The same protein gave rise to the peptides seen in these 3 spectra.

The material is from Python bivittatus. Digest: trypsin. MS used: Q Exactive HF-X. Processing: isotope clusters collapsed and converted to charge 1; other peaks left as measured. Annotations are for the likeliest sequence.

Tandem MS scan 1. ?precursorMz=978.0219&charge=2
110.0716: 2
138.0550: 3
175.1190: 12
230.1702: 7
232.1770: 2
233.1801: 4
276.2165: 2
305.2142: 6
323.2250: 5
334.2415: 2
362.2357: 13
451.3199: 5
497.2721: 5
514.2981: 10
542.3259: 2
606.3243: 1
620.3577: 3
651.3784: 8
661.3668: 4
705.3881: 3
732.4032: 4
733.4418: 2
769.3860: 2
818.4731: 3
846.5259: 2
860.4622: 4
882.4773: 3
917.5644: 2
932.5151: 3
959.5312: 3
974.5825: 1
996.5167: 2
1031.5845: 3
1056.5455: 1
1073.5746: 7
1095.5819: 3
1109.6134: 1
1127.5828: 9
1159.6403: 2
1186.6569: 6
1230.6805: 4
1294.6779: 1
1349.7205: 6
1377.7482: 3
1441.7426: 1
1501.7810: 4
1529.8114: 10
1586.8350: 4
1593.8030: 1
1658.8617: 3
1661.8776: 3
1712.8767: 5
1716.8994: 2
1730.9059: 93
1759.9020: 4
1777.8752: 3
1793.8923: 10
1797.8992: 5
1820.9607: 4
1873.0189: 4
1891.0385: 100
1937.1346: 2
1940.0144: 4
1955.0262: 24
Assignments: 175.1190 [y1] | 305.2142 [cleaved tag] | 334.2415 [a1] | 362.2357 [b1] | 497.2721 [y4-17] | 514.2981 [y4] | 542.3259 [b3-64] | 606.3243 [b3] | 661.3668 [y5] | 705.3881 [b4-64] | 732.4032 [y6] | 769.3860 [b4] | 818.4731 [b5-64] | 860.4622 [y7] | 882.4773 [b5] | 932.5151 [b6-64] | 959.5312 [y8] | 996.5167 [b6] | 1031.5845 [b7-64] | 1056.5455 [y9-17] | 1073.5746 [y9] | 1095.5819 [b7] | 1159.6403 [b8-64] | 1186.6569 [y10] | 1230.6805 [b9-64] | 1294.6779 [b9] | 1349.7205 [y11] | 1377.7482 [b10-64] | 1441.7426 [b10] | 1529.8114 [y13-64] | 1593.8030 [y13] | 1955.0262 [precursor]
Best hit: (tmtpro)-GPM(ox)YLNVQAFPLER
Confidence in the match: 0.99
Could also be: nothing close

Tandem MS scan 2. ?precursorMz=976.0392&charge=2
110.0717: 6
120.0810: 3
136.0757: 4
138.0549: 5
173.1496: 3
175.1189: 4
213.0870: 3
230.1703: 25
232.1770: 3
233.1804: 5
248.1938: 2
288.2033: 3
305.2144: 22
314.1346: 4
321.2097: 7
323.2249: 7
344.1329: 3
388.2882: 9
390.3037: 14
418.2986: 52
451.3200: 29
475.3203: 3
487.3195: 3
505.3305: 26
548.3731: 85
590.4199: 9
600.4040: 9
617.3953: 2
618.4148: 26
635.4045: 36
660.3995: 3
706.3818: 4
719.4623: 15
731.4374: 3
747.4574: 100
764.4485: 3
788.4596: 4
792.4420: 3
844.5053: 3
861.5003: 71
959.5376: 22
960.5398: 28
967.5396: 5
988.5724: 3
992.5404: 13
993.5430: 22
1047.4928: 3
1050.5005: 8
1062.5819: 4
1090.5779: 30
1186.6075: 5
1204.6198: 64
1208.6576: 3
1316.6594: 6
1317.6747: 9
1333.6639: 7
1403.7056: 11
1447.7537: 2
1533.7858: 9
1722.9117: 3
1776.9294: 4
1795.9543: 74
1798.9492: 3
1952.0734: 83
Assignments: 213.0870 [internal-PD] | 305.2144 [cleaved tag] | 314.1346 [internal-PES] | 390.3037 [a1] | 418.2986 [b1] | 451.3200 [y1] | 487.3195 [b2-18] | 505.3305 [b2] | 548.3731 [y2] | 590.4199 [a3] | 600.4040 [b3-18] | 617.3953 [y3-18] | 618.4148 [b3] | 635.4045 [y3] | 719.4623 [a4] | 747.4574 [b4] | 764.4485 [y4] | 844.5053 [b5] | 861.5003 [y5] | 959.5376 [b6] | 992.5404 [y6] | 1062.5819 [a7] | 1090.5779 [b7] | 1186.6075 [y8-18] | 1204.6198 [y8] | 1333.6639 [y9] | 1403.7056 [b10] | 1533.7858 [y11]
Best hit: (tmtpro)-LSLEPDMPESPK(tmtpro)
Confidence in the match: 0.99
Could also be: nothing close

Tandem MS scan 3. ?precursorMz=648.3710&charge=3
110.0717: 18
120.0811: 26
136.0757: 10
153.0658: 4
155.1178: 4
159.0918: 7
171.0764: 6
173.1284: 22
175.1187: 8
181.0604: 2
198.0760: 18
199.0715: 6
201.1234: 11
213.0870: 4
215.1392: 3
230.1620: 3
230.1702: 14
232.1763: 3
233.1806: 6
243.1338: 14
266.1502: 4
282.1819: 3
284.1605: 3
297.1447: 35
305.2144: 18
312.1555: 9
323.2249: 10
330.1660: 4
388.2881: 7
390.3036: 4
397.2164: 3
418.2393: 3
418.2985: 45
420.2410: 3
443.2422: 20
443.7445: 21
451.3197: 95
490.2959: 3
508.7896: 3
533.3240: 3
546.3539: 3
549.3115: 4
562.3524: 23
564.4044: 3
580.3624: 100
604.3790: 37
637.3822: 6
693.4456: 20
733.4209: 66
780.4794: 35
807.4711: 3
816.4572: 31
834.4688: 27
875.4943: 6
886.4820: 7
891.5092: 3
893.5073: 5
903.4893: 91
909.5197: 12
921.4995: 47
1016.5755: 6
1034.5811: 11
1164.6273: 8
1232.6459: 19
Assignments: 159.0918 [immonium W] | 173.1284 [internal-SL-28] | 201.1234 [internal-SL] | 215.1392 [internal-LE-28] | 243.1338 [internal-LE] | 305.2144 [cleaved tag] | 312.1555 [internal-SLE-18] | 330.1660 [internal-SLE] | 390.3036 [a1] | 418.2985 [b1] | 451.3197 [y1] | 562.3524 [y2-18] | 580.3624 [y2] | 604.3790 [b2] | 693.4456 [y3] | 733.4209 [b3] | 780.4794 [y4] | 816.4572 [b4-18] | 834.4688 [b4] | 891.5092 [y5-18] | 893.5073 [a5] | 903.4893 [b5-18] | 909.5197 [y5] | 921.4995 [b5] | 1016.5755 [b6-18] | 1034.5811 [b6] | 1232.6459 [b8-18]
Best hit: (tmtpro)-LWETSLESLEK(tmtpro)
Confidence in the match: 0.99
Could also be: nothing close

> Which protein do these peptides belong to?
von Willebrand factor A domain-containing protein 8 (VWA8, A0A9F2NQF7).